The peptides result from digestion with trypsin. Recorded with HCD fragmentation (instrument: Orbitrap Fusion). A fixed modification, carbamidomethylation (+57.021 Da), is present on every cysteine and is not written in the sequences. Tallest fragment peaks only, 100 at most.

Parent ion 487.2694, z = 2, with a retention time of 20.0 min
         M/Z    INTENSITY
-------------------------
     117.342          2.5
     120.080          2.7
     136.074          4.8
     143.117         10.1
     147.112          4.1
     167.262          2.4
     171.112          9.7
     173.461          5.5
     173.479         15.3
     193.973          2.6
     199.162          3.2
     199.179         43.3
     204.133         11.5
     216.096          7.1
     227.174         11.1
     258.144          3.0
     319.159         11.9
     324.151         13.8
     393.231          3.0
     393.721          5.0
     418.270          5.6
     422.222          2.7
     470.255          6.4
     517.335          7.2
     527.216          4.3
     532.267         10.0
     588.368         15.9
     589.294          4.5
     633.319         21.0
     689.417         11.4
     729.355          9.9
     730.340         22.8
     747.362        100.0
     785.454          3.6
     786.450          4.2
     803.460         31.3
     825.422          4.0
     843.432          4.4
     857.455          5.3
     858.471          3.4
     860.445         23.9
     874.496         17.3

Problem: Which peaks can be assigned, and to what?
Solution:
747.362  y7
199.179  a2
860.445  y8
730.340  y7-NH3
633.319  y6
319.159  y3
204.133  y2
227.174  b2
532.267  y5
729.355  y7-H2O
216.096  internal-NT
147.112  y1

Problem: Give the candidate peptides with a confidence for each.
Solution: LLNTNVDGK
Confidence: 99%